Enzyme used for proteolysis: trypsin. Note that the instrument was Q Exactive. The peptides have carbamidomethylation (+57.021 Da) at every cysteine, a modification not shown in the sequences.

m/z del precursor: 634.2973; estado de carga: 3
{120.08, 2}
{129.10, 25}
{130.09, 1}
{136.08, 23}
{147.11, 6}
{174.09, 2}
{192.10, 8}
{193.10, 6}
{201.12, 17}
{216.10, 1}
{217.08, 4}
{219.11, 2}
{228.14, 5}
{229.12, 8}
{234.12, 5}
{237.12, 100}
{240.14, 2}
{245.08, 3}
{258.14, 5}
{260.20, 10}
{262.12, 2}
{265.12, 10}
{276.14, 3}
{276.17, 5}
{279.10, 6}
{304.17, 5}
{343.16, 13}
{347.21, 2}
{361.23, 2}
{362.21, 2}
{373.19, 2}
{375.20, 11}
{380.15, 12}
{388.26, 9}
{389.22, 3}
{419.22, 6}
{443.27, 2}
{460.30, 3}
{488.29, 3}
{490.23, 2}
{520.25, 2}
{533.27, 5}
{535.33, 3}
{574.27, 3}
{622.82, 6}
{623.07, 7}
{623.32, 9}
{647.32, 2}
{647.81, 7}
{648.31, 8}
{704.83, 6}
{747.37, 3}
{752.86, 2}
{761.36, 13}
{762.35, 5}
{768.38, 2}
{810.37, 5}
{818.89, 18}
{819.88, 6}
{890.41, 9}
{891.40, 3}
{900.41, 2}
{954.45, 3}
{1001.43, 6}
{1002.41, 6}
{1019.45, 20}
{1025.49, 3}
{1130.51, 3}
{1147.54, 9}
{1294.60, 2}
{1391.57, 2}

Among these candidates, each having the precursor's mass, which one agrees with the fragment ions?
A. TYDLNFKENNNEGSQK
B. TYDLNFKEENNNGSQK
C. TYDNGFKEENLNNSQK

Option B: TYDLNFKEENNNGSQK. Counting the matched b and y ions gives 15 for A, 17 for B and 7 for C.

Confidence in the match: 0.99
Peak labels: imm F = 120.08, y1-H2O = 129.10, y1-NH3 = 130.09, imm Y = 136.08, y1 = 147.11, int(DL-CO) = 201.12, int(SQ) = 216.10, int(LN) = 228.14, int(DL) = 229.12, int(NF-CO) = 234.12, a2 = 237.12, y2-NH3 = 258.14, int(NF) = 262.12, b2 = 265.12, int(FK) = 276.17, int(YD) = 279.10, int(DLN) = 343.16, y3 = 362.21, int(LNF) = 375.20, b3 = 380.15, y4 = 419.22, int(DLNF) = 490.23, y5 = 533.27, y10^2 = 574.27, y6 = 647.32, y11^2 = 647.81, y11^2+i = 648.31, y12^2 = 704.83, y13-NH3^2 = 752.86, y7 = 761.36, y14-NH3^2 = 810.37, y14^2 = 818.89, y8 = 890.41, y15^2 = 900.41, y9-H2O = 1001.43, y9-NH3 = 1002.41, y9 = 1019.45, y10-NH3 = 1130.51, y10 = 1147.54, y11 = 1294.60